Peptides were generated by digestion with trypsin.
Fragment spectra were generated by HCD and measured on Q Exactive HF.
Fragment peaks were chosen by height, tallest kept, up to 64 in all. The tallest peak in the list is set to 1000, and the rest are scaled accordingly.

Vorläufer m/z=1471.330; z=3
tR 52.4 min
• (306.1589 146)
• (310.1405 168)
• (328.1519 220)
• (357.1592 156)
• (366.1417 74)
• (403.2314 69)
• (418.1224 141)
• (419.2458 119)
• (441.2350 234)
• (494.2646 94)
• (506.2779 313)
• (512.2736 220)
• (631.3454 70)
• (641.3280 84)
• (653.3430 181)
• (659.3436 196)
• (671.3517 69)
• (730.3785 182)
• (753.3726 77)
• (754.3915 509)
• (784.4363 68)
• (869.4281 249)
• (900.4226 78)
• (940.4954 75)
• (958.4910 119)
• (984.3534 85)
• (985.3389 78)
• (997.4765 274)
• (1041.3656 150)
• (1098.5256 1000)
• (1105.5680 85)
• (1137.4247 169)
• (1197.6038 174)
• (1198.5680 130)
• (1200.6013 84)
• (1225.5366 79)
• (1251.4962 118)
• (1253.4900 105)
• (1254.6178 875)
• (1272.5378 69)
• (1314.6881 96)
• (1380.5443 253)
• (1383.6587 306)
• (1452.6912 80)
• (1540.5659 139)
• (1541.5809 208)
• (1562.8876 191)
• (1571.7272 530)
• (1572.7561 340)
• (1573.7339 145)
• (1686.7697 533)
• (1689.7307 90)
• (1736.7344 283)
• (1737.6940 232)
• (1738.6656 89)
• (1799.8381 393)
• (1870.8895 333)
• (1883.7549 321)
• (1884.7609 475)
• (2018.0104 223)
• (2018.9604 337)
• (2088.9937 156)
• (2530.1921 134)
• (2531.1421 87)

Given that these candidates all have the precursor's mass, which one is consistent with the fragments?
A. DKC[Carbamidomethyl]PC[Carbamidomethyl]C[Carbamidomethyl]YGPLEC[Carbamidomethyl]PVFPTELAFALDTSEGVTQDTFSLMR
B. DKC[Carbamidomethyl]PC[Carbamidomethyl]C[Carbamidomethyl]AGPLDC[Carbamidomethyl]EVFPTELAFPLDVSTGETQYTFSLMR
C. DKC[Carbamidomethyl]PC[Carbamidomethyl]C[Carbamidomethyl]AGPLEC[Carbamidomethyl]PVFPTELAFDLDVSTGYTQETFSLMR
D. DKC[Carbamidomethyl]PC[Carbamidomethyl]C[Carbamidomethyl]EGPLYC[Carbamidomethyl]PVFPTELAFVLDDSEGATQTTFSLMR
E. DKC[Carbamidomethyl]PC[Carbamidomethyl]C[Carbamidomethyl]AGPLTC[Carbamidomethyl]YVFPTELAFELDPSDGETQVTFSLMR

Result: A, DKC[Carbamidomethyl]PC[Carbamidomethyl]C[Carbamidomethyl]YGPLEC[Carbamidomethyl]PVFPTELAFALDTSEGVTQDTFSLMR.

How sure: almost certain
Labelled peaks:
* 306.1589 = y2+ +MR
* 419.2458 = y3+ +L
* 506.2779 = y4+ +S
* 653.3430 = y5+ +F
* 754.3915 = y6+ +T
* 869.4281 = y7+ +D
* 997.4765 = y8+ +Q
* 1098.5256 = y9+ +T
* 1197.6038 = y10+ +V
* 1254.6178 = y11+ +G
* 1383.6587 = y12+ +E
* 1571.7272 = y14+ +TS
* 1686.7697 = y15+ +D
* 1799.8381 = y16+ +L
* 900.4226 = y16++
* 1870.8895 = y17+ +A
* 2088.9937 = y19+ +AF
* 984.3534 = b7+
* 1041.3656 = b8+ +G
* 1251.4962 = b10+ +PL
* 1380.5443 = b11+ +E
* 1540.5659 = b12+ +C[Carbamidomethyl]
* 1883.7549 = b15+ +PVF
* 1452.6912 = y13-H2O+
* 1572.7561 = y28-NH3++
* 310.1405 = internal PTE-H2O
* 328.1519 = internal PTE
* 357.1592 = internal C[Carbamidomethyl]PV
* 403.2314 = internal LAFA
* 418.1224 = internal C[Carbamidomethyl]PC[Carbamidomethyl]
* 441.2350 = internal PTEL
* 512.2736 = internal PTELA
* 659.3436 = internal PTELAF
* 1541.5809 = b12+ isotope
* 1884.7609 = b15+ isotope